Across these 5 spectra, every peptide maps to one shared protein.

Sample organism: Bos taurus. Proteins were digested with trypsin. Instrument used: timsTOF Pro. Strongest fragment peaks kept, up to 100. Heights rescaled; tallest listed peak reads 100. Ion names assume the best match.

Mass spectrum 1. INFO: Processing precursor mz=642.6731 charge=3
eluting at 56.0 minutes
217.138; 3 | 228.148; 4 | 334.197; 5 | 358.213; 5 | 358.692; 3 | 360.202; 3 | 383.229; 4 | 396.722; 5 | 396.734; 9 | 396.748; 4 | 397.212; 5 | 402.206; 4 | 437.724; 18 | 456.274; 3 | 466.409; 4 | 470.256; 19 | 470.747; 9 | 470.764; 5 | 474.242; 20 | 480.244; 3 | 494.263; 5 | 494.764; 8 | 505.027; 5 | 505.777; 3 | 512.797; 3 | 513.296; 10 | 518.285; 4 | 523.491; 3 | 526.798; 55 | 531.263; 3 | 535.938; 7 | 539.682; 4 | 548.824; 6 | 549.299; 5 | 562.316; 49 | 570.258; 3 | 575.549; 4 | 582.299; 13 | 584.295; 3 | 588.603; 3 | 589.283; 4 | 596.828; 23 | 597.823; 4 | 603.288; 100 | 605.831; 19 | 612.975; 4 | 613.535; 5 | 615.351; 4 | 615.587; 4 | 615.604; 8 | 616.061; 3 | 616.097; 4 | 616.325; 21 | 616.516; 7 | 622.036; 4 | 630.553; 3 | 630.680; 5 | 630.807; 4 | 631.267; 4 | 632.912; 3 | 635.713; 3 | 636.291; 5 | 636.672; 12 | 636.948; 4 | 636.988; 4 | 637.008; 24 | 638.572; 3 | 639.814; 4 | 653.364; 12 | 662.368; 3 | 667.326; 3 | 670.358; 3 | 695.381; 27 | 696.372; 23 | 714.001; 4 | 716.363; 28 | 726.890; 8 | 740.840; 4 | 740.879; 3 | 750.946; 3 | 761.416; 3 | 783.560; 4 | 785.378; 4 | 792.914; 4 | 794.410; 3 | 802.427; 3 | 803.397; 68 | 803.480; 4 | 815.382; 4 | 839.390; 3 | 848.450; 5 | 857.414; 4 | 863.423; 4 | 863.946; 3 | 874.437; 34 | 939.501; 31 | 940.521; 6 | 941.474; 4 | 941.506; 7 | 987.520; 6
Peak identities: {"y3": 360.202, "y4": 474.242, "y5": 603.288, "y6": 716.363, "y6^2": 358.692, "y7": 803.397, "y7^2": 402.206, "y8": 874.437, "y8^2": 437.724, "y9": 987.520, "y9^2": 494.263, "y11^2": 616.325, "b2": 228.148, "b5": 582.299, "b6": 695.381, "b7^2": 396.722, "b8": 939.501, "b8^2": 470.256, "b9^2": 526.798, "b10^2": 562.316, "b11^2": 605.831, "b12^2": 662.368, "b13^2": 726.890, "y7-H2O": 785.378, "y8-NH3": 857.414, "y14-NH3^2": 792.914, "b9-NH3^2": 518.285, "b11-H2O^2": 596.828, "b12-H2O^2": 653.364, "precursor-H2O^3": 636.672, "precursor-NH3^3": 637.008, "LPF internal": 358.213}
Call: ARPQELPFLASIQ[+0.9840]NQGR
Confidence in the match: very likely, 90%

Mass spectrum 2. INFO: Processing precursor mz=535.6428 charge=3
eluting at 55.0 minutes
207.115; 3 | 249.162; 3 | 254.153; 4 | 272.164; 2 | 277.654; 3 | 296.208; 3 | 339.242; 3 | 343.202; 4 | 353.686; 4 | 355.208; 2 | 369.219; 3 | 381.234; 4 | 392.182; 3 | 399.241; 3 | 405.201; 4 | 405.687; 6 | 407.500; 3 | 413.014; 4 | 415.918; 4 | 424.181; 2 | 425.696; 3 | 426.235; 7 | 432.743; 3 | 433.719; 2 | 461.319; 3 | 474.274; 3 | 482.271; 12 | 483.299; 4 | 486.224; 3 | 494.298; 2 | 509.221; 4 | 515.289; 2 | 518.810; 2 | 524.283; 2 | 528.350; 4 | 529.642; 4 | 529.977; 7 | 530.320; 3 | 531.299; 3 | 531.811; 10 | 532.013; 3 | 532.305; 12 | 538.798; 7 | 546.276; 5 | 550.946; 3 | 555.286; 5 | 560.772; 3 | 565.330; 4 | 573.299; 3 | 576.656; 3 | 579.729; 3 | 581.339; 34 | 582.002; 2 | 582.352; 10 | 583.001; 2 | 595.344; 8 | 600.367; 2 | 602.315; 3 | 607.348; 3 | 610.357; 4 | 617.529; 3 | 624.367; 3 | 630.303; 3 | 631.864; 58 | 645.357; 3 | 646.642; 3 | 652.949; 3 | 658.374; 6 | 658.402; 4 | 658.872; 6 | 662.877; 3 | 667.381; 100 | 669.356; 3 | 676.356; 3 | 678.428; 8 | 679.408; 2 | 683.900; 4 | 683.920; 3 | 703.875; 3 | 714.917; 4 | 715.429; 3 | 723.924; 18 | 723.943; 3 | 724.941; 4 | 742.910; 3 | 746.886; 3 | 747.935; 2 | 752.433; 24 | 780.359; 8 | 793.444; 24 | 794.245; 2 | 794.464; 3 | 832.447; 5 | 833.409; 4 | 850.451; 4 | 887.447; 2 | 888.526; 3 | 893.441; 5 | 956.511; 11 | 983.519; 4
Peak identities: {"y7": 850.451, "y8^2": 482.271, "y9^2": 531.811, "y10^2": 581.339, "y11^2": 631.864, "y12^2": 667.381, "y13^2": 723.924, "y14^2": 752.433, "b3": 272.164, "b4": 343.202, "y7-H2O": 832.447, "y12-H2O^2": 658.374, "y12-NH3^2": 658.872, "y13-H2O^2": 714.917, "b3-H2O": 254.153, "b5-H2O": 426.235, "b7-H2O": 624.367, "precursor-H2O^3": 529.642, "YDL internal": 392.182}
Call: TGIATVVLGAYDLRR
Confidence in the match: near certain, 99%

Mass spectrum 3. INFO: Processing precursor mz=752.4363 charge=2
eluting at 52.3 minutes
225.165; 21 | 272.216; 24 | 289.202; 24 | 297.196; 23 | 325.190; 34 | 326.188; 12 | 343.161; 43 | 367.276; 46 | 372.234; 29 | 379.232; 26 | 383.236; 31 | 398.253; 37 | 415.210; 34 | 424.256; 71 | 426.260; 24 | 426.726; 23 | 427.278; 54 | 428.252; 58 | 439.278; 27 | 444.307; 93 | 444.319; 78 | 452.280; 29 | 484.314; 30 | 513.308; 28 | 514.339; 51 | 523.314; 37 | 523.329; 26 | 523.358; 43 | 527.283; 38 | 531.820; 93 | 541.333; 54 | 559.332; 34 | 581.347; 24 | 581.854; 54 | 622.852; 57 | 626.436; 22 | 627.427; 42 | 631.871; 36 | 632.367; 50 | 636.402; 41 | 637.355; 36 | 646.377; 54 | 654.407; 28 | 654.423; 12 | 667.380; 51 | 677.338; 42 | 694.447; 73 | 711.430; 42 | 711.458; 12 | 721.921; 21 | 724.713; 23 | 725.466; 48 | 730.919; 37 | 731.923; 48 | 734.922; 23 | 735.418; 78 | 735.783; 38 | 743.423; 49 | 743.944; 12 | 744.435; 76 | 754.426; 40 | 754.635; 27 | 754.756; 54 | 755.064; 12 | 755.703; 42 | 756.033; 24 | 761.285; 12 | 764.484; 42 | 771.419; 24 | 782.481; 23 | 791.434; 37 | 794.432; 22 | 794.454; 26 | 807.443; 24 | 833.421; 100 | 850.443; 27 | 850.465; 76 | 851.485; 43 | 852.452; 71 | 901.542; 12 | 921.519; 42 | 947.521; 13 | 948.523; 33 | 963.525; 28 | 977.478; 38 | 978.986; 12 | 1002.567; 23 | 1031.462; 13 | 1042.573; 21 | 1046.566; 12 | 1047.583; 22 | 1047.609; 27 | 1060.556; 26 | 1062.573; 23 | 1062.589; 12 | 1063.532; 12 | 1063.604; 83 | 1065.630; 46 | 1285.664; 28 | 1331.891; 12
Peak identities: {"y3": 444.307, "y4": 559.332, "y7": 850.443, "y8": 963.525, "y9": 1062.589, "y10^2": 581.347, "y11^2": 631.871, "y12^2": 667.380, "b6": 541.333, "b7": 654.423, "b8": 711.430, "b9": 782.481, "b11": 1060.556, "y3-NH3": 427.278, "y7-NH3": 833.421, "y11-H2O^2": 622.852, "b4-H2O": 325.190, "b5-H2O": 424.256, "b6-H2O": 523.329, "b7-H2O": 636.402, "b11-H2O": 1042.573, "precursor-H2O^2": 743.423, "y11^2 13C": 632.367}
Call: GIATVVLGAYDLRR
Confidence in the match: near certain, 99%

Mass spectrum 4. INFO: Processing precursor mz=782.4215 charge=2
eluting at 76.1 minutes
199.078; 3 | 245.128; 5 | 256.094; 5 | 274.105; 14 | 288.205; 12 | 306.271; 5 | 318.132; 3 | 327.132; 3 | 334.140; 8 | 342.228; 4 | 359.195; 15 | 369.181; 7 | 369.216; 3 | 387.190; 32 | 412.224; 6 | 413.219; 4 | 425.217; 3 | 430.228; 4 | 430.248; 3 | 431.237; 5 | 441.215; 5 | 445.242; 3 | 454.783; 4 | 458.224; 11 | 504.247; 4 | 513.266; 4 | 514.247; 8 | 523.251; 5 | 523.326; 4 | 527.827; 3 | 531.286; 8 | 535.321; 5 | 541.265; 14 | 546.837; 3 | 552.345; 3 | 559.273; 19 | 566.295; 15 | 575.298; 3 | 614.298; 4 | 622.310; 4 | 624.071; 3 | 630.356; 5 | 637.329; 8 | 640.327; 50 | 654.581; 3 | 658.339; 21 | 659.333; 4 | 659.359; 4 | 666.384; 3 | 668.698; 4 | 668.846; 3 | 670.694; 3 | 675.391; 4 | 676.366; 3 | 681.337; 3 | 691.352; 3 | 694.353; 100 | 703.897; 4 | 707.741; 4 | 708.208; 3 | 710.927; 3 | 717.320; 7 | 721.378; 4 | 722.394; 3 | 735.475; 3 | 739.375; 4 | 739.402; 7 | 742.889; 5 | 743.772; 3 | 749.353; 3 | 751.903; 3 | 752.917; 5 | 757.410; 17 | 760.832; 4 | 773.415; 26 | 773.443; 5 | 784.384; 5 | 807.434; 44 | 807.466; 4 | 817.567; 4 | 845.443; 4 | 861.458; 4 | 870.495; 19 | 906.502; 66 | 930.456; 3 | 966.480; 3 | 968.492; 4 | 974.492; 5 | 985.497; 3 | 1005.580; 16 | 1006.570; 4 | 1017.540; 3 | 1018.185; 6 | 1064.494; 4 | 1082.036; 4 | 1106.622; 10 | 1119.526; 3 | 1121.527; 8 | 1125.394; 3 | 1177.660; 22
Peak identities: {"y2": 288.205, "y4": 566.295, "y5": 637.329, "y6": 694.353, "y7": 807.434, "y8": 906.502, "y9": 1005.580, "y10": 1106.622, "y11": 1177.660, "b3": 274.105, "b4": 387.190, "b5": 458.224, "b6": 559.273, "b7": 658.339, "b8": 757.410, "b9": 870.495, "y8-NH3^2": 445.242, "b3-H2O": 256.094, "b4-H2O": 369.181, "b6-H2O": 541.265, "b7-H2O": 640.327, "b8-H2O": 739.402, "a4": 359.195, "a5": 430.228, "precursor-H2O^2": 773.415}
Call: N[+0.9840]TGIATVVLGAYDLR
Confidence in the match: near certain, 99%

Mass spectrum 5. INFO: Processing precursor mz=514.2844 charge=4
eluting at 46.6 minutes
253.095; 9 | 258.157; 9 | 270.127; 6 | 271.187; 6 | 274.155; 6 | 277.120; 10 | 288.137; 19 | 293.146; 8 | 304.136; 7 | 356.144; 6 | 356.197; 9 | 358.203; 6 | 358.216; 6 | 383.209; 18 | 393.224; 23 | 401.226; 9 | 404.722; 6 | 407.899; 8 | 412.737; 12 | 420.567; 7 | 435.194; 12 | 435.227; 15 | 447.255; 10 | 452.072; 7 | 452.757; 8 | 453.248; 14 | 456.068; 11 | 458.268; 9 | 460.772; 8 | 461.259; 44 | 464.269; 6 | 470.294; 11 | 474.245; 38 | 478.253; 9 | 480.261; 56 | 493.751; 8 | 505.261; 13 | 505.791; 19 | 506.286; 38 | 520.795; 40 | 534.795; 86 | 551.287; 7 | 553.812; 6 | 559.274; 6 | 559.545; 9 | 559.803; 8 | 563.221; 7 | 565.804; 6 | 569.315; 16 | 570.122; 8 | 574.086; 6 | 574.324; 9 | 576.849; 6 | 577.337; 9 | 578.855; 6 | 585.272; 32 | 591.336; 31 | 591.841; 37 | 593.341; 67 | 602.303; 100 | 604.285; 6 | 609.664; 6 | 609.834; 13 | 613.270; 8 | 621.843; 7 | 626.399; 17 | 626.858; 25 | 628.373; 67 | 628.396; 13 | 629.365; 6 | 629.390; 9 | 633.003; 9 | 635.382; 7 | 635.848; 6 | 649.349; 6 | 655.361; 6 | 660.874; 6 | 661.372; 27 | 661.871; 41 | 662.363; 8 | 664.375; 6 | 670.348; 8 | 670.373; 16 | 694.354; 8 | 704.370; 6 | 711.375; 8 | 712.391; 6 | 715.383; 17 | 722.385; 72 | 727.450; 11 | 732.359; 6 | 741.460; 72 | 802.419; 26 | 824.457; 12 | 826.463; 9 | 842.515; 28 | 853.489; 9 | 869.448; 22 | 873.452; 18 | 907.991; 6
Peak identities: {"y4": 474.245, "y5": 602.303, "y6": 715.383, "y7": 802.419, "y8": 873.452, "b6": 711.375, "b6^2": 356.197, "b7": 824.457, "b7^2": 412.737, "b8^2": 461.259, "b9^2": 534.795, "b10^2": 591.336, "b11^2": 626.858, "b12^2": 670.373, "b12^3": 447.255, "y5-NH3": 585.272, "y5-NH3^2": 293.146, "b6-NH3": 694.354, "b12-H2O^2": 661.372, "b12-NH3^2": 661.871, "PQ[+0.9840]E internal": 356.144, "PFLASI internal": 629.365, "b10^2 13C": 591.841}
Call: KARPQ[+0.9840]ELPFLASIQNQGR
Confidence in the match: very likely, 90%

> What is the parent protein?
Azurocidin (AZU1, A0AAA9RU90).

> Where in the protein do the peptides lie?
KARPQELPFLASIQNQGR (238-255), ARPQELPFLASIQNQGR (239-255), NTGIATVVLGAYDLR (279-293), TGIATVVLGAYDLRR (280-294), GIATVVLGAYDLRR (281-294).

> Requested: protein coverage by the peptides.
34 out of 452 residues (8%).